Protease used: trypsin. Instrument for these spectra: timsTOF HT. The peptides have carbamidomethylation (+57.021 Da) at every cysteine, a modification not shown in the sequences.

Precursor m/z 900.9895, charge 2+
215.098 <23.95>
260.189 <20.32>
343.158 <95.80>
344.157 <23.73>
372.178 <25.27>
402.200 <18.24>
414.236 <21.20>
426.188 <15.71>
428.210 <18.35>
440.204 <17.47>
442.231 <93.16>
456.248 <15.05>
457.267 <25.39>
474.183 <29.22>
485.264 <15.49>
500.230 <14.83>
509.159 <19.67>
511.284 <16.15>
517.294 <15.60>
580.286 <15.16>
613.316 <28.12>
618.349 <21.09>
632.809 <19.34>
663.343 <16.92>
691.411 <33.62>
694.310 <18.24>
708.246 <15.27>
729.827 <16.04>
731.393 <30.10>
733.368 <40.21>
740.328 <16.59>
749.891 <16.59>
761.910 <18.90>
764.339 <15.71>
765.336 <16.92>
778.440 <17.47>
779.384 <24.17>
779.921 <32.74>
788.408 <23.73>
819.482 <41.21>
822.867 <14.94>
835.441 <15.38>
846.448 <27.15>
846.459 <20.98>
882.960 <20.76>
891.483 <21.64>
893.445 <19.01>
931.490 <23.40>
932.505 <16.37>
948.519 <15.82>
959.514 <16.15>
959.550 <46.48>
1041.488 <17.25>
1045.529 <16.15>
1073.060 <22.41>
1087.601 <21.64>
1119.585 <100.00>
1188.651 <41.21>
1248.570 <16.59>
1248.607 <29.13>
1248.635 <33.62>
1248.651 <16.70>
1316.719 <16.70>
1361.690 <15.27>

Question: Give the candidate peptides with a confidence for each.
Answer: {"IEELQTQLLDTQELK": "99%"}

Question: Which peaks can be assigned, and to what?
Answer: 372.178 (b3); 457.267 (a4); 474.183 (int(DTQE)); 485.264 (b4); 517.294 (y4); 613.316 (b5); 618.349 (y5); 733.368 (y6); 779.921 (y13 2+); 835.441 (y14-H2O 2+); 846.459 (y7); 959.550 (y8); 1087.601 (y9); 1188.651 (y10); 1316.719 (y11)

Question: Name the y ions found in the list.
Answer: y4, y5, y6, y7, y8, y9, y10, y11 and y13.

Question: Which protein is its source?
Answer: Chromosome partition protein Smc (NEF87_001709, A0ABY6HS80), residues 353 to 367.

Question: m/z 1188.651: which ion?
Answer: Ion: y10. m/z: 1188.651. Corresponds to the last 10 residues (TQLLDTQELK), charge 1+.